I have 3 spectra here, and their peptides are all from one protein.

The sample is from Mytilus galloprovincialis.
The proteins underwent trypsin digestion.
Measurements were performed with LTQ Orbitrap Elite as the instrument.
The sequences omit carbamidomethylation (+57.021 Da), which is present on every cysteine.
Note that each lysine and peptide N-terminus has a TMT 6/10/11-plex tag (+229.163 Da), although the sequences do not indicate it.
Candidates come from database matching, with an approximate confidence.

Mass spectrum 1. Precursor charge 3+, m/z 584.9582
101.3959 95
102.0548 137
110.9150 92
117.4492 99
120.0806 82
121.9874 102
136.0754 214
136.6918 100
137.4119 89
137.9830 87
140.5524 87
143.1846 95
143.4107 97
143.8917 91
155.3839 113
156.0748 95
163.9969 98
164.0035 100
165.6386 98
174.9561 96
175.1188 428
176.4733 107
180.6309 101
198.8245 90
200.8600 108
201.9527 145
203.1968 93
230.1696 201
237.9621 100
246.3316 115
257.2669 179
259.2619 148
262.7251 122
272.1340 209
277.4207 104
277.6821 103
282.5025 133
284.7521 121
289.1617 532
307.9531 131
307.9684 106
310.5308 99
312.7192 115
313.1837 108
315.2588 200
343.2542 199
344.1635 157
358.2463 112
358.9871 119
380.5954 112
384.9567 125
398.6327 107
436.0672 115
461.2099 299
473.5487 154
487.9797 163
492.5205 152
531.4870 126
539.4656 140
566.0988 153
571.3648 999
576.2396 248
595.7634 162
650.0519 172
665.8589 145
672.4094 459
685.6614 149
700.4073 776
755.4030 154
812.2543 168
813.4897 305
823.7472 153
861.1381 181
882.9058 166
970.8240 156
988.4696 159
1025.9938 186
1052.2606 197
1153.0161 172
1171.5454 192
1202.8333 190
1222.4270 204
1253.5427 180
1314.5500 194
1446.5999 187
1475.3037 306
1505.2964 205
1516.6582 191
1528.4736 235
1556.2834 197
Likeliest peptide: LIDELNSYDGDNR [firm]
Fragment annotation:
175.1188 y1
289.1617 y2
461.2099 y4
576.2396 y5
343.2542 b1
571.3648 b3
700.4073 b4
813.4897 b5
272.1340 y2-NH3
315.2588 a1
672.4094 a4
102.0548 E immonium
136.0754 Y immonium
230.1696 whole tag

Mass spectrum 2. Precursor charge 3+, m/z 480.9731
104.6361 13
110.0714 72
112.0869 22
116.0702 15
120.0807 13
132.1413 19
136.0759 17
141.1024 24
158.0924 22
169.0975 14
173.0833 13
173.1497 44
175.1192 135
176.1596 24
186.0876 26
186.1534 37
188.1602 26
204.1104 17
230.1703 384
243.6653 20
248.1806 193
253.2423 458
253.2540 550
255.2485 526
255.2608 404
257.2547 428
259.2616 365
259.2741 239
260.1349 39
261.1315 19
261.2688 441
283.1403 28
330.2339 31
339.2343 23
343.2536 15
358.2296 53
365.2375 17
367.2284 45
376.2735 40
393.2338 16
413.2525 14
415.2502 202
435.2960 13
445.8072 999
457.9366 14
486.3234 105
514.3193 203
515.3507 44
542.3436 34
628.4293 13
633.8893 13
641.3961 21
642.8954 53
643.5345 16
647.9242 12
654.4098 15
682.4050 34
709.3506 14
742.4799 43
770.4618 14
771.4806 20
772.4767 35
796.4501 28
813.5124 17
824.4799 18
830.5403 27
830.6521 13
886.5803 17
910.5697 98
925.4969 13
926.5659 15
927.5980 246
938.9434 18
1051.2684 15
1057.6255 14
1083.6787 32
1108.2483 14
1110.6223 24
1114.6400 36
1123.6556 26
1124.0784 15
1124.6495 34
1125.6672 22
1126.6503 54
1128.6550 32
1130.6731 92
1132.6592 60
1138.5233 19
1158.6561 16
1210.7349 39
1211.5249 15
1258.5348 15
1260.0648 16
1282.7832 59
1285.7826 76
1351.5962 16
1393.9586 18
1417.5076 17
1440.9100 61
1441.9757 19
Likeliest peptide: QGVPANLKR [firm]
Fragment annotation:
175.1192 y1
830.5403 y5
927.5980 y6
1083.6787 y8
542.3436 y8 2+
358.2296 b1
415.2502 b2
514.3193 b3
682.4050 b5
796.4501 b6
633.8893 b8 2+
158.0924 y1-NH3
515.3507 y2-NH3
628.4293 y3-NH3
742.4799 y4-NH3
813.5124 y5-NH3
910.5697 y6-NH3
330.2339 a1
486.3234 a3
654.4098 a5
1440.9100 precursor
112.0869 R-NH3 immonium
230.1703 whole tag

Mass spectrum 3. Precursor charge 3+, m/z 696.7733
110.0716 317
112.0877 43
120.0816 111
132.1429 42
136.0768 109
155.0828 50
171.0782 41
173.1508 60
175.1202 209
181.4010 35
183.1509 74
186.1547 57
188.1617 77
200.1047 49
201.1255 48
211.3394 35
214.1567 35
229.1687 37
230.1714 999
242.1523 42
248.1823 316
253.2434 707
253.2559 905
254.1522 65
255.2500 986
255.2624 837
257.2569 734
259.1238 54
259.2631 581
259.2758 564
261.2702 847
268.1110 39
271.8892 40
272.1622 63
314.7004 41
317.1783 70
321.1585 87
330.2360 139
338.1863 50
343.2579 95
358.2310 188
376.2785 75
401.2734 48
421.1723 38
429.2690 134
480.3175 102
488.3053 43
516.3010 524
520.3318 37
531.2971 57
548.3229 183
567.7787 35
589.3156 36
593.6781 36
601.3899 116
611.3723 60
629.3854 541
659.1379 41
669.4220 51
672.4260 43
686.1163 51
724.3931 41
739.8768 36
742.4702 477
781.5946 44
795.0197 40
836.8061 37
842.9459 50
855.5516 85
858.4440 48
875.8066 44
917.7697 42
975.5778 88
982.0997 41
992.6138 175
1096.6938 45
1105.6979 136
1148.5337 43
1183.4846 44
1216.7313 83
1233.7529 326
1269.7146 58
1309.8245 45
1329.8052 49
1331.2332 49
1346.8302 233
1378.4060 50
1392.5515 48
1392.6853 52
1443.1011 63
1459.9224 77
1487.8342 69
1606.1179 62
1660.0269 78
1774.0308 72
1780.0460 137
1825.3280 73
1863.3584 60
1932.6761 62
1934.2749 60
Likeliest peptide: QASLLIQLSKPIYR [firm]
Fragment annotation:
175.1202 y1
338.1863 y2
548.3229 y4
992.6138 y6
1105.6979 y7
1233.7529 y8
1346.8302 y9
1459.9224 y10
1660.0269 y12
358.2310 b1
429.2690 b2
516.3010 b3
629.3854 b4
742.4702 b5
855.5516 b6
1096.6938 b8
321.1585 y2-NH3
531.2971 y4-NH3
975.5778 y6-NH3
1216.7313 y8-NH3
1329.8052 y9-NH3
611.3723 b4-H2O
330.2360 a1
401.2734 a2
488.3053 a3
601.3899 a4
254.1522 internal-ASL-H2O
272.1622 internal-ASL
112.0877 R-NH3 immonium
136.0768 Y immonium
230.1714 whole tag

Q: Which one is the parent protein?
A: CD109 antigen (MGAL_10B009140, A0A8B6GYA0).